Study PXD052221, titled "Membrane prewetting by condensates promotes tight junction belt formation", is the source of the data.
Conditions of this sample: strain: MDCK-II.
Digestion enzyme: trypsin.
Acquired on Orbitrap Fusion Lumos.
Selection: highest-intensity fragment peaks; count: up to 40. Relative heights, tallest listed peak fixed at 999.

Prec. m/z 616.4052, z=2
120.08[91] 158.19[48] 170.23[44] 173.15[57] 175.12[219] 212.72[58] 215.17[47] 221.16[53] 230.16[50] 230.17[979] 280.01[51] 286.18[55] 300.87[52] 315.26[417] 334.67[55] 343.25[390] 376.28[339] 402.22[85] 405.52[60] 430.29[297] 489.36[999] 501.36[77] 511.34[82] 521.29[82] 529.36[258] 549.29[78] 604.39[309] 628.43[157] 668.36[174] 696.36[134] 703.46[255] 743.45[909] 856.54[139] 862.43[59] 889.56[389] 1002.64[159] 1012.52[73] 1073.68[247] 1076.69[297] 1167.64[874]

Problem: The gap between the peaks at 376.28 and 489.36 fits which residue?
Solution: The separation is 113.08, consistent with leucine or isoleucine (L/I) at residue mass 113.08.

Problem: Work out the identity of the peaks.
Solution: y1 +K[TMT6plex] 376.28, y2 +I 489.36, y3 +D 604.39, y4 +V 703.46, y6 +SV 889.56, b1 +[TMT6plex]-I 343.25, b2 +S 430.29, b3 +V 529.36, b4 +V 628.43, b5 +D 743.45, b6 +I 856.54, b3-H2O 511.34, a1 315.26, a3 501.36, int(SVV) 286.18, intact tag 230.17

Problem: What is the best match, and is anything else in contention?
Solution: [TMT6plex]-ISVVDIK[TMT6plex], probability 99%

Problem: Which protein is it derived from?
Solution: Dystonin (DST, A0A8I3NGF3), residues 2341 to 2347.

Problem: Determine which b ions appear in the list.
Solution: b1, b2, b3, b4, b5 and b6.

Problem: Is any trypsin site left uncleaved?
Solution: No site was missed.